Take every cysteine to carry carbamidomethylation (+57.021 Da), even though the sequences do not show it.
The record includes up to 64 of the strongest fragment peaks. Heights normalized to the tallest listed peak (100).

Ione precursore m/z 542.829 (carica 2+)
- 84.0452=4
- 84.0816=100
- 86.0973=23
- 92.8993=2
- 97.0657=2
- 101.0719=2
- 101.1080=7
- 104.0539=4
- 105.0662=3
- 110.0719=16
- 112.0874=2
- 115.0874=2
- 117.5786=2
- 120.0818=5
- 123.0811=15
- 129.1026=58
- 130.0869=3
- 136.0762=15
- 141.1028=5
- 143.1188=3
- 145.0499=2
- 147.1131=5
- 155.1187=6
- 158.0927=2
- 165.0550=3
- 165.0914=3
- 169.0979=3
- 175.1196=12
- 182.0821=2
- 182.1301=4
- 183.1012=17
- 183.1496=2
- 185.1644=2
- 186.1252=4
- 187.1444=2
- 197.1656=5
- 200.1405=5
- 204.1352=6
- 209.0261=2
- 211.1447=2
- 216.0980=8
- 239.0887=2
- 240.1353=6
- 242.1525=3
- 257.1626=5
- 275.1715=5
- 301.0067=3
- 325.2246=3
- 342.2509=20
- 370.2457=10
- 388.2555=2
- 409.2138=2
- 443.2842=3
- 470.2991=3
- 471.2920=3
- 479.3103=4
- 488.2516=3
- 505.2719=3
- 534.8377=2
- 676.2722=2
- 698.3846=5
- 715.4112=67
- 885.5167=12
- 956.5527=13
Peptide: KAGIPLTQTR, probability 0.99
Mods: none; Elemental formula: C47H85N15O14; Calculated mass: 1083.6400 Da; Intensity explained: 56%; Backbone bonds with an ion: 6 of 9; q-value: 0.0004; Species: Nitrospira moscoviensis; Neutral mass: 1083.643 Da; Stretches of unproven order: P5-L6, T7-T9
Interpreted peaks:
- 84.0452=4 = imm(Q-17)
- 84.0816=100 = imm(K-17)
- 86.0973=23 = imm(L/I)
- 92.8993=2 = unknown
- 97.0657=2 = unknown
- 101.0719=2 = imm(Q)
- 101.1080=7 = a1
- 104.0539=4 = unknown
- 105.0662=3 = unknown
- 110.0719=16 = unknown
- 112.0874=2 = imm(R-17)
- 115.0874=2 = unknown
- 117.5786=2 = unknown
- 120.0818=5 = unknown
- 123.0811=15 = unknown
- 129.1026=58 = unknown
- 130.0869=3 = unknown
- 136.0762=15 = unknown
- 141.1028=5 = unknown
- 143.1188=3 = unknown
- 145.0499=2 = unknown
- 147.1131=5 = unknown
- 155.1187=6 = unknown
- 158.0927=2 = y1-17
- 165.0550=3 = unknown
- 165.0914=3 = unknown
- 169.0979=3 = unknown
- 175.1196=12 = y1
- 182.0821=2 = unknown
- 182.1301=4 = b2-18
- 183.1012=17 = unknown
- 183.1496=2 = unknown
- 185.1644=2 = unknown
- 186.1252=4 = unknown
- 187.1444=2 = unknown
- 197.1656=5 = unknown
- 200.1405=5 = b2
- 204.1352=6 = unknown
- 209.0261=2 = unknown
- 211.1447=2 = unknown
- 216.0980=8 = unknown
- 239.0887=2 = unknown
- 240.1353=6 = b3-17
- 242.1525=3 = internal AGI
- 257.1626=5 = b3
- 275.1715=5 = unknown
- 301.0067=3 = unknown
- 325.2246=3 = unknown
- 342.2509=20 = a4
- 370.2457=10 = b4
- 388.2555=2 = unknown
- 409.2138=2 = unknown
- 443.2842=3 = unknown
- 470.2991=3 = unknown
- 471.2920=3 = unknown
- 479.3103=4 = unknown
- 488.2516=3 = y4-17
- 505.2719=3 = y4
- 534.8377=2 = unknown
- 676.2722=2 = unknown
- 698.3846=5 = y6-17
- 715.4112=67 = y6
- 885.5167=12 = y8
- 956.5527=13 = y9

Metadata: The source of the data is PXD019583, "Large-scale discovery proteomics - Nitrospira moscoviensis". organism=Nitrospira moscoviensis. Sample details: strain: M-1; genome: NZ_CP011801.1; material: cells; medium: NOB mineral salts medium with nitrite; setting: membrane bioreactor, steady state; extract: membrane protein fraction (DDM solubilised). Protein digestion was performed with trypsin. Note that the instrument was Q Exactive.